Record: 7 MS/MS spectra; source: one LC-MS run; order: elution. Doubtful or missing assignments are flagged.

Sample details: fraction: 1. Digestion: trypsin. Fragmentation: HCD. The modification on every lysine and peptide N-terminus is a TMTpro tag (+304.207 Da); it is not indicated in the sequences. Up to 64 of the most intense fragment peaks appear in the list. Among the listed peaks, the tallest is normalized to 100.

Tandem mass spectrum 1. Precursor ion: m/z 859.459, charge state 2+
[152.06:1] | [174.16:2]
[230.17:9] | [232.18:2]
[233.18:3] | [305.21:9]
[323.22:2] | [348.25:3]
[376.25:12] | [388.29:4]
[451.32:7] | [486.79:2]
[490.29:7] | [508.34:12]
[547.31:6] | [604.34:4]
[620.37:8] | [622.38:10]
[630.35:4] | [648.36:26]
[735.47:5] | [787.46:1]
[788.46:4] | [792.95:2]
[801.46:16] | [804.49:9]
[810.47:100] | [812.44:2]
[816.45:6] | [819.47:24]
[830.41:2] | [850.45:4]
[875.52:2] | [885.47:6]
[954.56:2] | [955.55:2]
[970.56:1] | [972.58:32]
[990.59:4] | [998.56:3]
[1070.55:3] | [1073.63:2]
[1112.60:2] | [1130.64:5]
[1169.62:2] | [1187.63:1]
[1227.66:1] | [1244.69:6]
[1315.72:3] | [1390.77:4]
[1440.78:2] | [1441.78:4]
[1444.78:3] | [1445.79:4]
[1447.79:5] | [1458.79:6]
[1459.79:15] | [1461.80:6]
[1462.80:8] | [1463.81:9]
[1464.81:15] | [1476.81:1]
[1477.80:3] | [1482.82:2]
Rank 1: ANGTPAS(+79.97)LNGK
Match confidence: 99%
Molecular formula: C58[13C]14H123N16[15N]4O25P; Bonds covered: 9 of 10
Labelled peaks:
  451.32 y1
  508.34 y2
  622.38 y3
  735.47 y4
  1070.55 y7
  376.25 b1
  490.29 b2
  547.31 b3
  648.36 b4
  816.45 b6
  804.49 y5-H3PO4
  875.52 y6-H3PO4
  972.58 y7-H3PO4
  486.79 y7-H3PO4²⁺
  1073.63 y8-H3PO4
  1130.64 y9-H3PO4
  1244.69 y10-H3PO4
  630.35 b4-H2O
  885.47 b7-H3PO4
  998.56 b8-H3PO4
  1112.60 b9-H3PO4
  1169.62 b10-H3PO4
  348.25 a1
  620.37 a4
  788.46 a6
  810.47 precursor-H3PO4²⁺
  850.45 precursor-H2O²⁺
  305.21 intact tag

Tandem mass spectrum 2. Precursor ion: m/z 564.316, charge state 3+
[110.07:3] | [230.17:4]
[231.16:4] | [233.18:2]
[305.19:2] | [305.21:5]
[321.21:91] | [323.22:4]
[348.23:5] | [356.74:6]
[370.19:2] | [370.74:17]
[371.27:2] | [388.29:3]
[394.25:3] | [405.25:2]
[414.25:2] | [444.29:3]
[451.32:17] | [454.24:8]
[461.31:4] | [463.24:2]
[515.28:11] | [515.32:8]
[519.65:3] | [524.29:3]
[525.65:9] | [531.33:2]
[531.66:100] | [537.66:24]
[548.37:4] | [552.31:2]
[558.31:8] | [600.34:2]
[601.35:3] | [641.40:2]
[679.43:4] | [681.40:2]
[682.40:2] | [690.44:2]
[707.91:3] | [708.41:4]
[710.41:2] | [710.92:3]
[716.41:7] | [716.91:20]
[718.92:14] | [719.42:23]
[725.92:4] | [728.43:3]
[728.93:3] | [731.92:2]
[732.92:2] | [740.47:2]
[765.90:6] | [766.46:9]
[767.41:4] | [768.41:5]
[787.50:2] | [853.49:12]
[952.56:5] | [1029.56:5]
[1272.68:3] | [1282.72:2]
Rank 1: RPT(+79.97)VSSDLK
Match confidence: 99%
Molecular formula: C58[13C]14H126N15[15N]4O24P; Bonds covered: 6 of 8
Labelled peaks:
  451.32 y1
  679.43 y3
  766.46 y4
  853.49 y5
  952.56 y6
  461.31 b1
  231.16 b1²⁺
  370.19 b3²⁺
  463.24 b5²⁺
  641.40 b3-H3PO4
  321.21 b3-H3PO4²⁺
  740.47 b4-H3PO4
  370.74 b4-H3PO4²⁺
  414.25 b5-H3PO4²⁺
  454.24 b5-H2O²⁺
  1029.56 b7-H3PO4
  515.28 b7-H3PO4²⁺
  531.66 precursor-H3PO4³⁺
  558.31 precursor-H2O³⁺
  305.21 intact tag

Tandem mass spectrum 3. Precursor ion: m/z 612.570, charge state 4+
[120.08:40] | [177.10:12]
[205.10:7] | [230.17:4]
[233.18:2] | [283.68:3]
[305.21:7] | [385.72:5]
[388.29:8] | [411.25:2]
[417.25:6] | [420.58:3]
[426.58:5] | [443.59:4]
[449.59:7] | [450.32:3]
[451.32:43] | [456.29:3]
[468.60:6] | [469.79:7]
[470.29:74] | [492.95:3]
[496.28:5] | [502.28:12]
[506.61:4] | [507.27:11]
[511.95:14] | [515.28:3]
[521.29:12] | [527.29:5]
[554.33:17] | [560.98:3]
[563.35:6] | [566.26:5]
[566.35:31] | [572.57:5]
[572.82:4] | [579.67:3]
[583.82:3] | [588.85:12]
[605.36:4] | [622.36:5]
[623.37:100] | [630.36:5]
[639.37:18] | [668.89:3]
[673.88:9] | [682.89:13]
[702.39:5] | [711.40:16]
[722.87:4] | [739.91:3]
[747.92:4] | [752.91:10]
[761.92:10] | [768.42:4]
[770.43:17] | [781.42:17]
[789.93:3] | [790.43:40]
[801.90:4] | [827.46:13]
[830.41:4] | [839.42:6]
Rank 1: SDKPAS(+79.97)TSGTGFGDK
Match confidence: 90%
Close rivals: SDKPAST(+79.97)SGTGFGDK 5%
The doubt is over which residue is modified.
Molecular formula: C84[13C]21H171N20[15N]6O37P; Bonds covered: 8 of 14
Labelled peaks (top candidate):
  451.32 y1
  566.35 y2
  283.68 y2²⁺
  623.37 y3
  770.43 y4
  385.72 y4²⁺
  827.46 y5
  507.27 b2
  470.29 b3²⁺
  554.33 b5²⁺
  839.42 b11²⁺
  605.36 y3-H2O
  588.85 b6-H3PO4²⁺
  639.37 b7-H3PO4²⁺
  682.89 b8-H3PO4²⁺
  722.87 b8-H2O²⁺
  711.40 b9-H3PO4²⁺
  761.92 b10-H3PO4²⁺
  801.90 b10-H2O²⁺
  790.43 b11-H3PO4²⁺
  830.41 b11-H2O²⁺
  177.10 internal-GF-CO
  205.10 internal-GF
  120.08 Imm-F
  305.21 intact tag

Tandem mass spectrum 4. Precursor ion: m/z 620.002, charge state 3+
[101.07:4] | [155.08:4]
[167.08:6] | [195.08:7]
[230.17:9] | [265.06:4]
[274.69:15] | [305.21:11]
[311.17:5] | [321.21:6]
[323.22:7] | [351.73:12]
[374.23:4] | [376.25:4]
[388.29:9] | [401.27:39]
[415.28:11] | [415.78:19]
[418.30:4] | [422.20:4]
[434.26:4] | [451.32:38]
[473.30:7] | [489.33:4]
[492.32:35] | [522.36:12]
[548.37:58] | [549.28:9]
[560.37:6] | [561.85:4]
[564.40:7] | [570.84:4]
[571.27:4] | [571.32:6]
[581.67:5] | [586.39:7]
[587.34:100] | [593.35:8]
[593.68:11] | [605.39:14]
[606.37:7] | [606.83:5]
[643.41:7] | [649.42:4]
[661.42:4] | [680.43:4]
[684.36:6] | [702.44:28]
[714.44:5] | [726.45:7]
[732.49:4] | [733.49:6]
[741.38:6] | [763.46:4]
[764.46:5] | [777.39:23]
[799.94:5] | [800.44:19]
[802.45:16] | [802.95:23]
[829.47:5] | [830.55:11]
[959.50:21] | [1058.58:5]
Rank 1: S(+79.97)VLGADTQPGPK
Match confidence: 95%
Molecular formula: C66[13C]14H135N16[15N]4O27P; Bonds covered: 6 of 11
Labelled peaks:
  451.32 y1
  548.37 y2
  274.69 y2²⁺
  605.39 y3
  702.44 y4
  351.73 y4²⁺
  684.36 b3
  741.38 b4
  473.30 b2-H3PO4
  586.39 b3-H3PO4
  643.41 b4-H3PO4
  714.44 b5-H3PO4
  829.47 b6-H3PO4
  1058.58 b8-H3PO4
  587.34 precursor-H3PO4³⁺
  155.08 internal-PG
  101.07 Imm-Q
  305.21 intact tag

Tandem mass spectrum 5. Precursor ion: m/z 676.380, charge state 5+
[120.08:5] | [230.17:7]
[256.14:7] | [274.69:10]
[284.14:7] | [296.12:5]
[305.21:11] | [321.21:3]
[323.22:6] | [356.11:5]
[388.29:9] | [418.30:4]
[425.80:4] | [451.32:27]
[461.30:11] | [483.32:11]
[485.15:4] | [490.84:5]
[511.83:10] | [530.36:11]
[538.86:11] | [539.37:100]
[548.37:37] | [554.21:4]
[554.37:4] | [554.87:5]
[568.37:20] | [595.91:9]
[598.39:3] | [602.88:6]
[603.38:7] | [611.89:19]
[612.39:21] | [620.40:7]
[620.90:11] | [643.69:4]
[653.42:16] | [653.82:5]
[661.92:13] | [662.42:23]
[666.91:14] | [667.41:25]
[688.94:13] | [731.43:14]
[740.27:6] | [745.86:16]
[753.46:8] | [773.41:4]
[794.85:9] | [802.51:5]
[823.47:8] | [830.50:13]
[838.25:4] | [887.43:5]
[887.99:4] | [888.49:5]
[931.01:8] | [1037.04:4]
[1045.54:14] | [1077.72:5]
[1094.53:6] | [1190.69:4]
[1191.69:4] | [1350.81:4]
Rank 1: LKN(+0.98)GLSQPS(+79.97)EEEADIPKPK
Match confidence: 90%
Molecular formula: C122[13C]28H250N27[15N]8O48P; Bonds covered: 15 of 18
Labelled peaks:
  451.32 y1
  548.37 y2
  274.69 y2²⁺
  490.84 y3²⁺
  1077.72 y4
  539.37 y4²⁺
  595.91 y5²⁺
  653.42 y6²⁺
  688.94 y7²⁺
  753.46 y8²⁺
  418.30 b1
  425.80 b2²⁺
  483.32 b3²⁺
  511.83 b4²⁺
  568.37 b5²⁺
  611.89 b6²⁺
  1350.81 b7
  1094.53 b14²⁺
  530.36 y2-H2O
  602.88 b6-H2O²⁺
  666.91 b7-H2O²⁺
  823.47 b10-H3PO4²⁺
  887.99 b11-H3PO4²⁺
  1045.54 b14-H3PO4²⁺
  305.21 intact tag
  603.38 b6-H2O²⁺ 13C
  612.39 b6²⁺ 13C
  888.49 b11-H3PO4²⁺ 13C

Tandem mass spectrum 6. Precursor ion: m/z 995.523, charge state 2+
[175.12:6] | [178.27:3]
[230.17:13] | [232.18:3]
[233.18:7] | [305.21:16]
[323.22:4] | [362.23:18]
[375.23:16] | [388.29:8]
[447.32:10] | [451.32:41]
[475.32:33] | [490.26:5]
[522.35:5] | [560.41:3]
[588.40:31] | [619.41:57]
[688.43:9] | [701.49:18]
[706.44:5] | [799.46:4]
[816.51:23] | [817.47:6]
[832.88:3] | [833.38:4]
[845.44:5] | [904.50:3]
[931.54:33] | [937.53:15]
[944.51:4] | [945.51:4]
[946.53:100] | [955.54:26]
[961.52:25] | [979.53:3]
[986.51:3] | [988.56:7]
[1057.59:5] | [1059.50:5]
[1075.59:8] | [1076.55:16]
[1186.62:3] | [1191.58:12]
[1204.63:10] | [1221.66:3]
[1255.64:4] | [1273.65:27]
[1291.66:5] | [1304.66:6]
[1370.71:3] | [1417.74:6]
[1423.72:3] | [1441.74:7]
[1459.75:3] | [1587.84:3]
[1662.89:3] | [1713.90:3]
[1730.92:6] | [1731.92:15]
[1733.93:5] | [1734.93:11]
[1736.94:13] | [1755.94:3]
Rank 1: GILLDDGSES(+79.97)PAK
Match confidence: 98%
Molecular formula: C71[13C]14H143N16[15N]4O31P; Bonds covered: 12 of 12
Labelled peaks:
  451.32 y1
  522.35 y2
  619.41 y3
  1059.50 y7
  362.23 b1
  475.32 b2
  588.40 b3
  701.49 b4
  816.51 b5
  931.54 b6
  988.56 b7
  1075.59 b8
  1204.63 b9
  688.43 y4-H3PO4
  817.47 y5-H3PO4
  904.50 y6-H3PO4
  961.52 y7-H3PO4
  1076.55 y8-H3PO4
  1191.58 y9-H3PO4
  1304.66 y10-H3PO4
  1417.74 y11-H3PO4
  1057.59 b8-H2O
  1186.62 b9-H2O
  1273.65 b10-H3PO4
  1370.71 b11-H3PO4
  1441.74 b12-H3PO4
  447.32 a2
  560.41 a3
  946.53 precursor-H3PO4²⁺
  986.51 precursor-H2O²⁺
  305.21 intact tag

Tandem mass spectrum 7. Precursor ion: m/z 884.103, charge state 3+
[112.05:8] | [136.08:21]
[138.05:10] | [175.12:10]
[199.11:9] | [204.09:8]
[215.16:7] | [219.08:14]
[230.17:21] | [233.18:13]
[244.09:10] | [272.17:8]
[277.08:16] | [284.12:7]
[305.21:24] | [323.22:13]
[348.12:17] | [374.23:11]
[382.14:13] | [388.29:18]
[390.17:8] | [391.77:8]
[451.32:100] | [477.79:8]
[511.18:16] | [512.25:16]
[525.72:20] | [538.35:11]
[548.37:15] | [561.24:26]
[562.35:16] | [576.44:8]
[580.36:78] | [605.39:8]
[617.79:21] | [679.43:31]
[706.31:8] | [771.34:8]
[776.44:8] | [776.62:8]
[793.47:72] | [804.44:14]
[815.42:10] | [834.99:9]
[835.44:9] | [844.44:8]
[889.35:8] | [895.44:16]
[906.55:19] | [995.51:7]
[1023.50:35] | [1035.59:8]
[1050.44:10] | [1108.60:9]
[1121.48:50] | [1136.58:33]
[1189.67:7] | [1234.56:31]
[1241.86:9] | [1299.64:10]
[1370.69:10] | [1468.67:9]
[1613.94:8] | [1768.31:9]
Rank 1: S(+79.97)FSTADGAIYAM(+15.99)EINVEK
Match confidence: 70%
Close rivals: SFS(+79.97)TADGAIYAM(+15.99)EINVEK 25%
The doubt is over which residue is modified.
Labelled peaks (top candidate):
  451.32 y1
  580.36 y2
  679.43 y3
  793.47 y4
  906.55 y5
  1035.59 y6
  706.31 b3
  1050.44 b7
  1121.48 b8
  1234.56 b9
  1468.67 b11
  562.35 y2-H2O
  776.44 y4-NH3
  1189.67 y8-CH4SO
  895.44 b6-H3PO4
  1023.50 b8-H3PO4
  1136.58 b9-H3PO4
  1299.64 b10-H3PO4
  1370.69 b11-H3PO4
  219.08 internal-AM(+15.99)
  244.09 internal-ADG
  277.08 internal-M(+15.99)E
  348.12 internal-AM(+15.99)E
  382.14 internal-YAM(+15.99)
  390.17 internal-M(+15.99)EI
  511.18 internal-YAM(+15.99)E
  136.08 Imm-Y
  305.21 intact tag